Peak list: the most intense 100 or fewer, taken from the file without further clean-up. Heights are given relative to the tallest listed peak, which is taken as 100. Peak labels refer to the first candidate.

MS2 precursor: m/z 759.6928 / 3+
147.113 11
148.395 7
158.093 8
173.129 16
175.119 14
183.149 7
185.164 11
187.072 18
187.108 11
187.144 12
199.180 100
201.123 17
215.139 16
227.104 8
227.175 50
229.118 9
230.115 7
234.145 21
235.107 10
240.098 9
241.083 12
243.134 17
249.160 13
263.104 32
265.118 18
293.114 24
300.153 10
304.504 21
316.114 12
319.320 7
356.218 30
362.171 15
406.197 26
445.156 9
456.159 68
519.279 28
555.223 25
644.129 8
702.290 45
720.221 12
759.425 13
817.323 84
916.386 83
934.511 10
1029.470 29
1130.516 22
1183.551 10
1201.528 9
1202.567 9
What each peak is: y1 147.11, y2 234.15, y3 456.16, y4 555.22, y5 702.29, y6 817.32, y7 916.39, y8 1029.47, y9 1130.52, b2 227.18, b3 356.22, b4 519.28, y10-H2O 1183.55, a2 199.18, int(GE) 187.07, int(TL-CO) 187.14, int(TL) 215.14, int(DF-CO) 235.11, int(IE) 243.13, int(DF) 263.10, int(EY-CO) 265.12, int(EY) 293.11, int(IGE) 300.15, int(GEE) 316.11, int(VDF) 362.17, int(IEY) 406.20, int(GEEE) 445.16
Assignment: IIEYIGEEEATLVDFVC[Cysteinyl]SK (good, 90%)
Molecular formula: C100H157N21O35S2; Monoisotopic mass: 2276.0592 Da; Precursor mass error: -1.2 ppm; Intensity explained: 78%; From protein: RNA-binding protein 25 (RBM25, P49756); Residues: 779-797; Organism: Homo sapiens; Order not shown by the fragments: I5-A10

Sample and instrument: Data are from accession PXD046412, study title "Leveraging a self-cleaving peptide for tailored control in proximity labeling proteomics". Sample from Homo sapiens. Proteins were subjected to digestion with trypsin. These spectra were measured on Q Exactive HF. The peak lists were processed by MaxQuant, which moves fragments of known charge to their 1+ m/z.